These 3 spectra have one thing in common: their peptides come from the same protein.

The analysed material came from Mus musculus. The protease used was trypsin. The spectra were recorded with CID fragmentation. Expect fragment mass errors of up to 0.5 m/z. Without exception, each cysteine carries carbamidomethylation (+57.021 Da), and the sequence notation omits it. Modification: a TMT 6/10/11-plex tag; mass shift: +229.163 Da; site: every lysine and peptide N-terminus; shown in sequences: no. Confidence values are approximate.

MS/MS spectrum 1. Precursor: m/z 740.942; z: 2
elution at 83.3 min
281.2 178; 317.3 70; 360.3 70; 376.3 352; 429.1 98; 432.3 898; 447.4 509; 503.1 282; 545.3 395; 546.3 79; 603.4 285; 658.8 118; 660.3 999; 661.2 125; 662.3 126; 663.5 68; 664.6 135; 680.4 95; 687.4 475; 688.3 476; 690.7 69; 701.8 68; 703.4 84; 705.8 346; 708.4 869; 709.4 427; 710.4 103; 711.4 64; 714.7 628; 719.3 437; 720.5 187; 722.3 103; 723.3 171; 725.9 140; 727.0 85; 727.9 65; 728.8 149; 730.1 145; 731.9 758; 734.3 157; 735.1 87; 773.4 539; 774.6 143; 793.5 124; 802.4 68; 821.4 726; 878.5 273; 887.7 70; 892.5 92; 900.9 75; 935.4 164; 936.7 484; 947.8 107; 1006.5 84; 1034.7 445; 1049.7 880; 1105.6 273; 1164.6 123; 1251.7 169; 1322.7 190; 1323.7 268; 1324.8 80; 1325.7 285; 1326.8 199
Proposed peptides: {"SDLYIGGVAK": 0.99}
Fragment assignments:
y1+: 376.3
y2+: 447.4
y4+: 603.4
y5+: 660.3
y6+: 773.4
y7+: 936.7
y8+: 1049.7
y9+: 1164.6
b1+: 317.3
b2+: 432.3
b3+: 545.3
b4+: 708.4
b5+: 821.4
b6+: 878.5
b7+: 935.4
b8+: 1034.7
b9+: 1105.6
a4+: 680.4
a5+: 793.5
precursor-H2O++: 731.9
y5+ isotope: 661.2
b4+ isotope: 709.4
y6+ isotope: 774.6

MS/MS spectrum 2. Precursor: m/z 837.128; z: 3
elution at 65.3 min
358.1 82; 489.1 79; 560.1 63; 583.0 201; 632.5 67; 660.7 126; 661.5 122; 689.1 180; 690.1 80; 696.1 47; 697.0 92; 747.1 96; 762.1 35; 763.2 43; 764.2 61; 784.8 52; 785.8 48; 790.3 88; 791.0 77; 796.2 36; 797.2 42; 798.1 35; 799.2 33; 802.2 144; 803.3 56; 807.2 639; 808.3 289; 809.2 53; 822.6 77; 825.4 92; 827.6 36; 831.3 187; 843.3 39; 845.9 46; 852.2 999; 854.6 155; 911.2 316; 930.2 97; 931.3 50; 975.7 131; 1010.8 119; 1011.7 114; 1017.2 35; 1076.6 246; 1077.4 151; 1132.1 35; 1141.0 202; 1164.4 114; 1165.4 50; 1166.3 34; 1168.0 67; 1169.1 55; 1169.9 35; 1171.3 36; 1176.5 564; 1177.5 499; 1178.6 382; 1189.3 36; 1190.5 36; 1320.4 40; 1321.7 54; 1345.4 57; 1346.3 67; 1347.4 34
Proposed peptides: {"QMAEIQSTAGVKPSCSK": 0.99}
Fragment assignments:
y5+: 807.2
y6+: 1164.4
y6++: 583.0
y8+: 1320.4
y8++: 660.7
y9++: 696.1
y10++: 747.1
y11++: 790.3
y12++: 854.6
y13++: 911.2
y14++: 975.7
y15++: 1010.8
y16++: 1076.6
b1+: 358.1
b2+: 489.1
b3+: 560.1
b4+: 689.1
b5+: 802.2
b6+: 930.2
b7+: 1017.2
b9+: 1189.3
b11+: 1345.4
b12++: 852.2
b4+ isotope: 690.1
b5+ isotope: 803.3
y5+ isotope: 808.3
b6+ isotope: 931.3
y6+ isotope: 1165.4

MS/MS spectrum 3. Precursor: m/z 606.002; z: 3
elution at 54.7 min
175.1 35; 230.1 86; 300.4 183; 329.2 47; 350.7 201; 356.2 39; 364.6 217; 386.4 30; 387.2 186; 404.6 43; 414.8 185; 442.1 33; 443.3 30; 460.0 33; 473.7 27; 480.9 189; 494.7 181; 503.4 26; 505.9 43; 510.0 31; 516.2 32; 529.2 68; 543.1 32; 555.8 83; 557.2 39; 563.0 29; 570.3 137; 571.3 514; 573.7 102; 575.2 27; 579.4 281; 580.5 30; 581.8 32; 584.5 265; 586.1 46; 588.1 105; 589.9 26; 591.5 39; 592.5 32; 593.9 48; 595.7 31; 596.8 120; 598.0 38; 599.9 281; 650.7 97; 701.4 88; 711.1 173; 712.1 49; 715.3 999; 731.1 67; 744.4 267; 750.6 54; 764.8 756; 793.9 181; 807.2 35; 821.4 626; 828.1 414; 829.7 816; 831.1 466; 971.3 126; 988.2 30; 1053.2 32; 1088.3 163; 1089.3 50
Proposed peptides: {"VGGREPYPGSAEVIR": 0.99}
Fragment assignments:
y1+: 175.1
y3+: 387.2
y4+: 516.2
y8+: 828.1
y8++: 414.8
y10+: 1088.3
y14++: 744.4
b1+: 329.2
b4++: 300.4
b5++: 364.6
b7+: 988.2
b7++: 494.7
b8++: 543.1
b11++: 650.7
b12++: 715.3
b13++: 764.8
b14++: 821.4
y5-NH3+: 570.3
b6-H2O+: 807.2
b9++ or a4+: 571.3
precursor-H2O+++: 599.9
y10+ isotope: 1089.3

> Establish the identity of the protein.
Neurexin-1 (Nrxn1, Q9CS84).